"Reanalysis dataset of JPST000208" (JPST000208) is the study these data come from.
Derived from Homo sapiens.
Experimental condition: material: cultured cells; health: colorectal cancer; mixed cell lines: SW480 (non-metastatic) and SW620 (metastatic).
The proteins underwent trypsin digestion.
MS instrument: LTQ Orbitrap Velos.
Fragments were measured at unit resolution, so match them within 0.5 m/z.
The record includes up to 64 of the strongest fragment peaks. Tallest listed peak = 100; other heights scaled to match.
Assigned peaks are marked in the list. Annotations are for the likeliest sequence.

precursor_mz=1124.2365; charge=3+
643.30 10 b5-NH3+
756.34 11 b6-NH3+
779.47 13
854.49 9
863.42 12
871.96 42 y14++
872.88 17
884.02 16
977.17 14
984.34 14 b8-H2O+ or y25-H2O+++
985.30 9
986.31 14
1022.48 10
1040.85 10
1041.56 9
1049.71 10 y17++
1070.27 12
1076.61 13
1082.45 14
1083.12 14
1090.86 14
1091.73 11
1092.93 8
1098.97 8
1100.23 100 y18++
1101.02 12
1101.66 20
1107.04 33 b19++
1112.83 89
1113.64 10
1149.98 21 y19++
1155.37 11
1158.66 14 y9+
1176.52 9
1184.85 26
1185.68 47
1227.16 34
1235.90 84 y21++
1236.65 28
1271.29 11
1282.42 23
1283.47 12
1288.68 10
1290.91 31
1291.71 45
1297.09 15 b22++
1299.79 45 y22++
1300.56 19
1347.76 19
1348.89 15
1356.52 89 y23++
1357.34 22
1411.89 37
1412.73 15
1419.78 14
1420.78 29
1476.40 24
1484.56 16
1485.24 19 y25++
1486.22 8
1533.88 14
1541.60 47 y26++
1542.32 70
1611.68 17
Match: C[Carbamidomethyl]QNEQLQTAVTQQVSQIQQHKDQYNLLK
Confidence: 99%
Modified residues: carbamidomethylation on C1
Precursor mass error: +4.2 ppm
Matched intensity: 36%
Bonds covered: 11 of 27
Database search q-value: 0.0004
Taxon: Homo sapiens
Precursor neutral mass: 3369.688 Da
Order not shown by the fragments: C1-Q2, E4-Q5, T8-A9, Q12-V14, S15-Q19, H20-D22, Q23-K28